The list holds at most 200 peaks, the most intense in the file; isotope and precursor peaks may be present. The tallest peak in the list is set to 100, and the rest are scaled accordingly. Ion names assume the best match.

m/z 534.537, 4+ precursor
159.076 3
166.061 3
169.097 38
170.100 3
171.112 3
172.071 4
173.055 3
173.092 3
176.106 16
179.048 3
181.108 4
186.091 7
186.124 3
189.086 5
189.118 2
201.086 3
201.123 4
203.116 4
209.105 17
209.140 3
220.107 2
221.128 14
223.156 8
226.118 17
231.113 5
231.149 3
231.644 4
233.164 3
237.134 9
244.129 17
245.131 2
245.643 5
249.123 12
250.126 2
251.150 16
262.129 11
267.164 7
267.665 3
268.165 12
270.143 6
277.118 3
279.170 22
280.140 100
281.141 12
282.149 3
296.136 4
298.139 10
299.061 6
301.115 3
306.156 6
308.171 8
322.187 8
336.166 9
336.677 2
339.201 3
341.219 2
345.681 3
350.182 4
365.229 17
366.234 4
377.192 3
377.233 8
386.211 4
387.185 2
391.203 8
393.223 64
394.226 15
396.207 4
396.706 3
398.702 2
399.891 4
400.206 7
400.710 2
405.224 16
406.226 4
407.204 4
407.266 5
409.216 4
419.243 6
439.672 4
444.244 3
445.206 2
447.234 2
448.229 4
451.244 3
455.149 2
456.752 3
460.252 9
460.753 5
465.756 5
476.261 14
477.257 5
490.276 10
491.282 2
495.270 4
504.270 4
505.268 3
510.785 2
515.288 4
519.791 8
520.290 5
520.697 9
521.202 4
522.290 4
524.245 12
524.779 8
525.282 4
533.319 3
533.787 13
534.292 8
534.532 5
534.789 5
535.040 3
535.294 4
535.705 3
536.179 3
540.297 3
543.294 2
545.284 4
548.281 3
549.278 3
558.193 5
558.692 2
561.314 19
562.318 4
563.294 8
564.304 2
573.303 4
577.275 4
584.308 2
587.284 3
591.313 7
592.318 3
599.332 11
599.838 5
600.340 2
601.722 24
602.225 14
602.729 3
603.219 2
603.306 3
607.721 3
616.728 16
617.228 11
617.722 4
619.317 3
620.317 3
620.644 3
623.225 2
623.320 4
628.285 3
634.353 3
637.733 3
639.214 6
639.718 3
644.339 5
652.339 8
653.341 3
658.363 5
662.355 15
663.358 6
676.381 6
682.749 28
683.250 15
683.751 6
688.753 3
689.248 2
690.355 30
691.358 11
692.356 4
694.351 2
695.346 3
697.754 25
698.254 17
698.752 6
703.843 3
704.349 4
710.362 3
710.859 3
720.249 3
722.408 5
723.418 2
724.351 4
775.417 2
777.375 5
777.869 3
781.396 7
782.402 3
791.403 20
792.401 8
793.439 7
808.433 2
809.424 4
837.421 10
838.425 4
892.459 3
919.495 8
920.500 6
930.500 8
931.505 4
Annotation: 245.64 b5 2+ | 262.13 b3-H2O | 268.17 internal PAV | 270.14 internal TPA | 279.17 y2 | 280.14 b3 | 281.14 b3 M+1 | 296.14 internal HAS | 298.14 internal PAE | 308.17 internal AVH | 322.19 internal AHL | 336.68 b7-H2O 2+ | 345.68 b7 2+ | 365.23 a4 | 366.23 a4 M+1 | 387.19 internal ASLD | 393.22 b4 | 394.23 b4 M+1 | 399.89 y11 3+ | 405.22 internal PAVH | 406.23 internal PAVH M+1 | 407.27 y3 | 409.22 internal HASL | 444.24 internal SLDK | 445.21 internal PAEF | 448.23 b13 3+ | 456.75 y8-H2O 2+ | 465.76 y8 2+ | 476.26 internal PAVHA | 490.28 b5 | 491.28 b5 M+1 | 515.29 y9 2+ | 522.29 y4 | 533.32 a6 | 561.31 b6 | 562.32 b6 M+1 | 563.29 internal PAVHAS | 599.33 y11 2+ | 599.84 y11 2+ M+1 | 600.34 y11 2+ M+2 | 690.36 b7 | 691.36 b7 M+1 | 692.36 b7 M+2 | 722.41 y6 | 723.42 y6 M+1 | 793.44 y7 | 809.42 a8 | 837.42 b8 | 838.43 b8 M+1 | 919.50 y17-H2O 2+ | 930.50 y8 | 931.51 y8 M+1
Ranking:
  AAHLPAEFTPAVHASLDKFL (prob. 99%)
PTMs: none | Theoretical neutral mass: 2134.1211 Da | Matched intensity: 38% | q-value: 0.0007 | Organism: Homo sapiens | Order taken from the database: A1-H3, P10-A11, S15-L16, F19-L20

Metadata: Sample: Homo sapiens. Sample conditions: material: urine; method: CE-MS/MS, Orbitrap Velos, positive mode, HCD. No protease digestion was performed before the peptides were measured.